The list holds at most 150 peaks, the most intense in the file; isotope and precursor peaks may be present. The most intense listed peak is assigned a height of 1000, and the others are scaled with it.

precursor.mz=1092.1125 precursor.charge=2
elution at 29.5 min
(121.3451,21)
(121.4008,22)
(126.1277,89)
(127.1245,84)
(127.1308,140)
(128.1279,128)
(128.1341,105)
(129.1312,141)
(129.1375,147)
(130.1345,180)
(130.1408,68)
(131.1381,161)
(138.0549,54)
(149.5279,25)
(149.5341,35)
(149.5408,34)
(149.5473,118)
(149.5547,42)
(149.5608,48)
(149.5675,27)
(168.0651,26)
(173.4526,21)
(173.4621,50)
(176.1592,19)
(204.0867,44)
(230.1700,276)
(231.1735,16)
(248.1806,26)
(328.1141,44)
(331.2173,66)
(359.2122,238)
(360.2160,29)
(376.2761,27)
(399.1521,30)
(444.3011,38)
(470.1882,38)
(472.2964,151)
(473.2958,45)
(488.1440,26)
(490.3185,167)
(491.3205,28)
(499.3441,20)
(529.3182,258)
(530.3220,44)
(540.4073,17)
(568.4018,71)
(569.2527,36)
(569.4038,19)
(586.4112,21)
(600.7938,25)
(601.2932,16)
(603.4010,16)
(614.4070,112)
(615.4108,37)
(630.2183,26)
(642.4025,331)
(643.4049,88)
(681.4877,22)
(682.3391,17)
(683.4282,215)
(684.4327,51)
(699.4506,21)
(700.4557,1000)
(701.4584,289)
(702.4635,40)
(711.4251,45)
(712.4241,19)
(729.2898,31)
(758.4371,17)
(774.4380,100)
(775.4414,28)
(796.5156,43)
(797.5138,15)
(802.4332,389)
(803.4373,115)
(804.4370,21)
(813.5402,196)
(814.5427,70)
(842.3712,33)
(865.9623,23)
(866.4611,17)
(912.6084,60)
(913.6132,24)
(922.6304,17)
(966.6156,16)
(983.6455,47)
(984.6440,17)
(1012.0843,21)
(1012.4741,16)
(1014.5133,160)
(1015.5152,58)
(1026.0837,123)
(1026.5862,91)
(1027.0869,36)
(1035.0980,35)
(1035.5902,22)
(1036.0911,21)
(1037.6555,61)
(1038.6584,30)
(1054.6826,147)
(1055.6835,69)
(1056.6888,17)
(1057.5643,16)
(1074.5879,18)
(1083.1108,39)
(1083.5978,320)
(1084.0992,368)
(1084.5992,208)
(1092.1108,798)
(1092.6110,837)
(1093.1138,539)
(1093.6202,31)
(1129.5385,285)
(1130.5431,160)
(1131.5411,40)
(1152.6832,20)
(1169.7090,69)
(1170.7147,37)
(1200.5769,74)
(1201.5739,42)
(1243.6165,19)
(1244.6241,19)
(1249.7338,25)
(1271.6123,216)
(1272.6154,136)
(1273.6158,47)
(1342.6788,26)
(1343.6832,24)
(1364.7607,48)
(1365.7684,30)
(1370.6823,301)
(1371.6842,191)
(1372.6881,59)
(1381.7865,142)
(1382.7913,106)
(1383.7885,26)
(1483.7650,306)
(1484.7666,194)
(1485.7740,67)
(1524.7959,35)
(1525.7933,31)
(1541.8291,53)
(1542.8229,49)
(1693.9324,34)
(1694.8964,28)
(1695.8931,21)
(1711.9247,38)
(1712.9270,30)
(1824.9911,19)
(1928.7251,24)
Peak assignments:
mz,ion
700.4557,y4
1092.6110,precursor 2+ M+1
1092.1108,precursor 2+
1093.1138,precursor 2+ M+2
802.4332,b5
1084.0992,precursor-NH3 2+ M+1
642.4025,b4
1083.5978,precursor-NH3 2+
1483.7650,b12
1370.6823,b11
701.4584,y4 M+1
1129.5385,b8
230.1700,whole tag
529.3182,b3
359.2122,b1
1271.6123,b10
683.4282,y4-NH3
1084.5992,precursor-NH3 2+ M+2
813.5402,y5
1484.7666,b12 M+1
1371.6842,b11 M+1
130.1345,tag reporter
490.3185,y2
131.1381,tag reporter
1130.5431,b8 M+1
1014.5133,b7
472.2964,b2
129.1375,tag reporter
1054.6826,y8
1381.7865,y11
129.1312,tag reporter
127.1308,tag reporter
1272.6154,b10 M+1
128.1279,tag reporter
1026.0837,b15 2+
803.4373,b5 M+1
614.4070,a4
1382.7913,y11 M+1
128.1341,tag reporter
774.4380,a5
1026.5862,b15 2+ M+1
126.1277,tag reporter
643.4049,b4 M+1
127.1245,tag reporter
1200.5769,b9
568.4018,PIK(tmt) internal
814.5427,y5 M+1
1169.7090,y9
1055.6835,y8 M+1
130.1408,tag reporter
1485.7740,b12 M+2
331.2173,a1
1037.6555,y8-NH3
912.6084,y6
1372.6881,b11 M+2
1015.5152,b7 M+1
1541.8291,y12
684.4327,y4-NH3 M+1
1542.8229,y12 M+1
1364.7607,y11-NH3
1273.6158,b10 M+2
983.6455,y7
473.2958,b2 M+1
530.3220,b3 M+1
328.1141,PDD internal
796.5156,y5-NH3
1201.5739,b9 M+1
702.4635,y4 M+2
1131.5411,b8 M+2
1083.1108,precursor-H2O 2+
444.3011,a2
470.1882,PDDAA internal
1711.9247,y14
1170.7147,y9 M+1
615.4108,a4 M+1
1027.0869,b15 2+ M+2
569.2527,PDDAAV internal
1524.7959,y12-NH3
1093.6202,precursor 2+ M+3
1525.7933,y12-NH3 M+1
399.1521,PDDA internal
1365.7684,y11-NH3 M+1
1712.9270,y14 M+1
1038.6584,y8-NH3 M+1
360.2160,b1 M+1
775.4414,a5 M+1
491.3205,y2 M+1
1694.8964,y14-NH3
488.1440,C(cam)PDD internal
1383.7885,y11 M+2
1342.6788,a11
1343.6832,a11 M+1
913.6132,y6 M+1
681.4877,IPIK(tmt) internal
1695.8931,y14-NH3 M+1
804.4370,b5 M+2
1152.6832,y9-NH3
569.4038,PIK(tmt) internal M+1
1243.6165,a10
1244.6241,a10 M+1
984.6440,y7 M+1
1056.6888,y8 M+2
231.1735,whole tag M+1
966.6156,y7-NH3
603.4010,y3
797.5138,y5-NH3 M+1
Peptide: (tmt)-ELGIC(cam)PDDAAVIPIK(tmt)N, confident
Modifications: a TMT 6/10/11-plex tag on the N-terminus, carbamidomethylation on C5 and a TMT 6/10/11-plex tag on K15 | Molecular formula: C91[13C]8H165N21[15N]2O29S | Calculated mass: 2182.2073 Da | Intensity explained: 91% | Bonds covered: 14 of 15 | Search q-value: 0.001 | Protein: Prolactin-inducible protein (PIP, P12273) | Termini: one end was not made by the enzyme | Order not shown by the fragments: P6-D7

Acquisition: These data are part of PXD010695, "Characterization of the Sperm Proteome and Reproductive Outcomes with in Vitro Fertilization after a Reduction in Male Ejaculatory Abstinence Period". The sample was sourced from Homo sapiens. Conditions of this sample: material: sperm from semen; clinical group: normal. Proteins were subjected to digestion with trypsin. Acquisition: HCD on Orbitrap Fusion.